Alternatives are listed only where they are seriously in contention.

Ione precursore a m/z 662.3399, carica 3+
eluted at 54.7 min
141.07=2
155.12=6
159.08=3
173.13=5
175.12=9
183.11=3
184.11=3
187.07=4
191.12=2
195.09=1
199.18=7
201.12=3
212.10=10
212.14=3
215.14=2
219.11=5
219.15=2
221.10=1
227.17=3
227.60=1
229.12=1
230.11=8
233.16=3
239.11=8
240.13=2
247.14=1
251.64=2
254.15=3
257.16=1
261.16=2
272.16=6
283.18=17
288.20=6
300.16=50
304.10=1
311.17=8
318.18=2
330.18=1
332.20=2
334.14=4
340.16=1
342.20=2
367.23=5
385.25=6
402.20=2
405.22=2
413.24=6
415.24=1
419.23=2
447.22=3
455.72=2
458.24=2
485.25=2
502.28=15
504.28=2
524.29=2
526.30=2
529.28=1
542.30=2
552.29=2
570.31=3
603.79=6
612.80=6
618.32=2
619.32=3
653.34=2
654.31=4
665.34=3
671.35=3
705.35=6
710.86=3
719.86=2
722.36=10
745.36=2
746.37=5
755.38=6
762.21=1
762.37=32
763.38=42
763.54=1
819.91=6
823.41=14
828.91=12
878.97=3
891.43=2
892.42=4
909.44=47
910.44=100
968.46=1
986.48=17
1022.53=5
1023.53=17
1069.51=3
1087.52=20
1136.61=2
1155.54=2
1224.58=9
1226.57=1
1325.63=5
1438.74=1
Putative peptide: AGTVFALTHTYTGYPMVR - confident, 99%
Elemental formula: C91H137N23O25S | Share of listed intensity explained: 29% | Bonds covered: 14 of 17 | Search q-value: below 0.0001 | Observed mass: 1983.998 Da | Order taken from the database: A1-T3, M16-V17
Assignments: {"y9": 1087.52, "y8": 986.48, "y4": 502.28, "y7": 823.41, "y14(2+)": 828.91, "b3-H2O": 212.10, "y6": 722.36, "y1": 175.12, "y10": 1224.58, "b3": 230.11, "b4-H2O": 311.17, "y13(2+)": 755.38, "y14-H2O(2+)": 819.91, "y10(2+)": 612.80, "y10-H2O(2+)": 603.79, "y11": 1325.63, "y11-H2O(2+)": 654.31, "y9-H2O": 1069.51, "y12-H2O(2+)": 710.86, "y5": 665.34, "y4(2+)": 251.64, "y12(2+)": 719.86, "TVFA internal": 419.23, "b5-H2O": 458.24, "VFA internal": 318.18, "FAL internal": 332.20, "y3": 405.22, "y4-NH3": 485.25, "y2-NH3": 257.16, "b6-H2O": 529.28, "THT internal": 340.16, "y8-H2O": 968.46}
Probable second peptide in the scan: ADLIFGSNSELR, charge 2, m/z 661.34; its peaks: b2 187.07, y2 288.20, b3 300.16, b4 413.24, y4 504.28, y5 618.32, y6 705.35, y7 762.37, y8 909.44, y9 1022.53

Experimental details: Organism: Maribacter sp. MAR_2009_72. Sample conditions: strain: MAR_2009_72 (DSM 29384); material: cells; medium: HaHa_100V with 0.3 g/L casamino acids; treatment: galactose; dose: 2 g/L; time: harvest at OD600 0.25. Cleavage enzyme: trypsin. MS instrument: Q Exactive HF | fragmentation: HCD.